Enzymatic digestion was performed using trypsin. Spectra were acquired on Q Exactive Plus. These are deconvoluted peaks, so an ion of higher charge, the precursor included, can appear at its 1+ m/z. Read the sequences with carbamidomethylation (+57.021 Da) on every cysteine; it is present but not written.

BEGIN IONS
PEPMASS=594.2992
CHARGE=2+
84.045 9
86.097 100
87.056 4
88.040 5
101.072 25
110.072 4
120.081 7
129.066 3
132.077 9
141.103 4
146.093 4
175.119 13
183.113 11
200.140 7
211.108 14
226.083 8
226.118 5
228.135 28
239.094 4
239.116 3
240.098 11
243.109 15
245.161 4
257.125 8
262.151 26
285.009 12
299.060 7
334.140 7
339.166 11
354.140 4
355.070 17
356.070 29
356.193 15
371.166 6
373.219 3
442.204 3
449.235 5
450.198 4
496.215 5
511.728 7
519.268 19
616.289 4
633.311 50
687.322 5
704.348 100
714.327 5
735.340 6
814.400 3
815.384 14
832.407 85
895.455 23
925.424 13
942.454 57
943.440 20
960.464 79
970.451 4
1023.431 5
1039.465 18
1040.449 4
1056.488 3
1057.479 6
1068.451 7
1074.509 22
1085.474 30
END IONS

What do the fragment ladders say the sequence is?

Precursor: m/z 594.2992; charge: 2+; neutral mass: 1186.584 Da.

y ions, from the C-terminus, starting at water plus a proton (19.018):
y1 175.119: +156.101 = R
y2 262.151: +87.032 = S
y4 519.268: +257.117 = a gap that may be A + W, or E + Q (this step gives no order)
y5 633.311: +114.043 = N
y6 704.348: +71.037 = A
y7 832.407: +128.059 = Q
y8 960.464: +128.057 = Q
y9 1074.509: +114.045 = N
Last y ion to MH+: 113.08 = L/I

b series from the N-terminal end, starting value H+ (1.007):
b2 228.135: +227.128 = a gap that may be A + R, or L/I + N, or Q + V (this step gives no order)
b3 356.193: +128.058 = Q

That gives LNQQAN(257.117 Da)SR; these steps do not settle the rest. L = Leu or Ile.

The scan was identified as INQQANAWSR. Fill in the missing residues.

- AW: calculated 257.116, observed 257.117
Total: 1186.584 Da calculated, 1186.584 Da from the precursor.

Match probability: 0.99
Assigned peaks: imm Q-17 84.045, imm L/I 86.097, imm N 87.056, imm Q 101.072, y1 175.119, a2 200.140, b2-17 211.108, b2 228.135, internal NQ 243.109, internal QQ 257.125, y2 262.151, b3-17 339.166, b3 356.193, internal NQQ 371.166, internal NQQA 442.204, y4 519.268, y5-17 616.289, y5 633.311, y6-17 687.322, y6 704.348, y7-18 814.400, y7-17 815.384, y7 832.407, y8-18 942.454, y8-17 943.440, y8 960.464, y9-18 1056.488, y9-17 1057.479, y9 1074.509